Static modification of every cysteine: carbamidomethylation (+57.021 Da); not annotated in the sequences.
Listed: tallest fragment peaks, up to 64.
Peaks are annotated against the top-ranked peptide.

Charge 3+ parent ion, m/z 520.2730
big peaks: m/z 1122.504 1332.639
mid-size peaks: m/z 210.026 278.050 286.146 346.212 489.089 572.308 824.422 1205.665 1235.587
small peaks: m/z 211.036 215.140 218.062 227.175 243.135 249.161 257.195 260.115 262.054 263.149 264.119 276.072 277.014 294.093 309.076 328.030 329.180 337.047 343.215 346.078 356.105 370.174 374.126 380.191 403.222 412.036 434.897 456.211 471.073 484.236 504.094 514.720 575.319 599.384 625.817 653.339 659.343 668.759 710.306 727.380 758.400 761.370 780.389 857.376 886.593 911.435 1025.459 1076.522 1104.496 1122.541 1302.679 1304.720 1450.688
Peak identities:
* 1025.459 = y8
* 1122.504 = y9
* 1235.587 = y10
* 1332.639 = y11
* 227.175 = b2
* 1104.496 = y9-H2O
Best candidate: LLPLPDEEYERGK
Assignment confidence: 0.70

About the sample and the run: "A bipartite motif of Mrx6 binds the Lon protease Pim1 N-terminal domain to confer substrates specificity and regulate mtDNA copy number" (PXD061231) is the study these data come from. In terms of species, the sample is from Saccharomyces cerevisiae. Recorded for this sample: material: mitochondria. Proteins were digested with trypsin. Instrument used: impact II. Multiply charged fragments may be listed at their singly charged m/z, since the data were charge-deconvoluted.